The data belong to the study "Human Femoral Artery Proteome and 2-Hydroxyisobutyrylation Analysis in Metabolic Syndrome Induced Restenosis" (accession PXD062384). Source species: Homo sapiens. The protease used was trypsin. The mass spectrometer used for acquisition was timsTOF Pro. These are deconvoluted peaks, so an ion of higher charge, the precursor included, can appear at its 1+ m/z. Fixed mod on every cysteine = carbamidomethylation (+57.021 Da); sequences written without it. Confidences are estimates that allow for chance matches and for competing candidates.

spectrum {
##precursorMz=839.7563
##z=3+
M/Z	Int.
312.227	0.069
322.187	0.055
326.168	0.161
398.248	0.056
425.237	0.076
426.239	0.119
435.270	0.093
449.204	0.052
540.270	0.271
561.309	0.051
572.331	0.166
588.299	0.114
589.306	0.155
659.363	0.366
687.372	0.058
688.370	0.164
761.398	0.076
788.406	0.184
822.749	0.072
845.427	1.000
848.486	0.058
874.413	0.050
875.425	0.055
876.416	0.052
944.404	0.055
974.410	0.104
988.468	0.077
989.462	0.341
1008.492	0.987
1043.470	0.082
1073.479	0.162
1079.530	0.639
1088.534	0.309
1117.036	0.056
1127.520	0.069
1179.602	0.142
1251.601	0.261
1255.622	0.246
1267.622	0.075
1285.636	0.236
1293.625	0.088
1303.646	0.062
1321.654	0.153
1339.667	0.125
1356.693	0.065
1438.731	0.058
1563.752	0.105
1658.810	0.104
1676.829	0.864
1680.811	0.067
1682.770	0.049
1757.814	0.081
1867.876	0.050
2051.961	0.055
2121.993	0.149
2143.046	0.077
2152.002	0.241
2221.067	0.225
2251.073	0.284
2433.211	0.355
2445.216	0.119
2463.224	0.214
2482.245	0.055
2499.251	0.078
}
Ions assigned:
mz,ion
312.23,b(3)
322.19,y(2)
435.27,y(3)
449.20,internal YDVA
540.27,y(9)^2+
572.33,y(4)
659.36,y(5)
788.41,y(6)
845.43,y(7)
1008.49,y(8)
1079.53,y(9)
1293.63,y(11)
1321.65,b(11)-H2O
1339.67,b(11)
1438.73,b(12)
1757.81,y(15)
Best hit: VLVTGK[+162.0528]TAEYDVAYGESHLFR
Reliability: 65%
Lower-ranked matches: -
Neutral mass: 2516.247 Da